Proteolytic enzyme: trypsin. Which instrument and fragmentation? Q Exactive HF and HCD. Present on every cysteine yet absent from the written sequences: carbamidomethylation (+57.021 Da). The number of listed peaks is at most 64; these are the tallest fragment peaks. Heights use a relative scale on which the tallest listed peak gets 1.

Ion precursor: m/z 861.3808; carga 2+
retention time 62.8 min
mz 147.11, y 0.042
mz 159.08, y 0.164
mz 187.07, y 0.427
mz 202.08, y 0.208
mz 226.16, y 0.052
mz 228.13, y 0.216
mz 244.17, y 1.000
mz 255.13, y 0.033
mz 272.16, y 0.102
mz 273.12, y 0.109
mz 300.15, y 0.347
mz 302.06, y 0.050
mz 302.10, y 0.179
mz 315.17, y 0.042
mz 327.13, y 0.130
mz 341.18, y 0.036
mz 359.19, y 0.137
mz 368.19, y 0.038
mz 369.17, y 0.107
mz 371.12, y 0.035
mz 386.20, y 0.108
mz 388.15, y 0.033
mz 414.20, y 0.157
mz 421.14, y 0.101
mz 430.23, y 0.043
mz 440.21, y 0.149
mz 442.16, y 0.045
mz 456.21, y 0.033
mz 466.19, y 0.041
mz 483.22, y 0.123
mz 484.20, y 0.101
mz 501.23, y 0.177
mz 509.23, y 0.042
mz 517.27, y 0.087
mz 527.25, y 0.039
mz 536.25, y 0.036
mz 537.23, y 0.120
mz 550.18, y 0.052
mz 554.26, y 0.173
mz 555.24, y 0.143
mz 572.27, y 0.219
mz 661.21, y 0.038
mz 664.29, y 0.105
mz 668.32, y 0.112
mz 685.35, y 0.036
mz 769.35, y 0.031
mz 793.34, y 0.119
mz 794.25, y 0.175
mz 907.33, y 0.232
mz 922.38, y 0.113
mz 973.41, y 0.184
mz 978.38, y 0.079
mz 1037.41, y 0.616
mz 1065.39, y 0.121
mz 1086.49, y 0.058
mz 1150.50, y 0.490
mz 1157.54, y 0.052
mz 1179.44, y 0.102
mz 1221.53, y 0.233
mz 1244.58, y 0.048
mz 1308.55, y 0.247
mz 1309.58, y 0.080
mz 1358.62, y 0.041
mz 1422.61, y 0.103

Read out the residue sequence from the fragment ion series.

The precursor ion at m/z 861.3808 carries charge 2+, so its neutral mass is 1720.747 Da.

Here is the y series, read from the C-terminus and starting from water plus a proton (19.018):
y1 147.11: +128.09 = K
y2 244.17: +97.06 = P
y3 359.19: +115.02 = D
y4 430.23: +71.04 = A
y5 517.27: +87.04 = S
y6 664.29: +147.02 = M(+15.99)
y7 793.34: +129.05 = E
y8 922.38: +129.04 = E
y9 1037.41: +115.03 = D
y10 1150.50: +113.09 = L/I
y11 1221.53: +71.03 = A
y12 1308.55: +87.02 = S
y13 1422.61: +114.06 = N
Intact peptide (MH+) less the final y ion: 299.14 = a gap that could be L/I + W

We read the b series from the N-terminus, starting from a proton (1.007):
b ion 187.07: +186.06 = a gap that could be W, or A + D, or E + G
b ion 300.15: +113.08 = L/I
b ion 414.20: +114.05 = N
b ion 501.23: +87.03 = S
b ion 572.27: +71.04 = A
b ion 685.35: +113.08 = L/I

Combined: <186.06>LNSALDEEM(+15.99)SADPK. These steps give only the mass of each gap. Mass does not tell L from I, so L stands for either.

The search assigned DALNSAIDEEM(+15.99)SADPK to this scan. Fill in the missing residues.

DA accounts for the 186.06 gap (calc. 186.064).
Calculated mass 1720.746 Da; observed 1720.747 Da.

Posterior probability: 0.99
Identified fragments: 244.17: y2, 1037.41: y9, 1150.50: y10, 187.07: b2, 300.15: b3, 1308.55: y12, 1221.53: y11, 572.27: b6, 228.13: internal-LN, 202.08: internal-NS, 973.41: y9-CH4SO, 501.23: b5, 554.26: b6-H2O, 159.08: a2, 414.20: b4, 555.24: b6-NH3, 359.19: y3, 483.22: b5-H2O, 793.34: y7, 922.38: y8, 668.32: b7-NH3, 273.12: internal-NSA, 386.20: a4, 664.29: y6, 1422.61: y13, 272.16: a3, 484.20: b5-NH3, 421.14: internal-M(+15.99)SAD, 517.27: y5, 1086.49: y10-CH4SO, 226.16: y2-H2O, 430.23: y4, 315.17: internal-LNS, 147.11: y1, 685.35: b7, 341.18: y3-H2O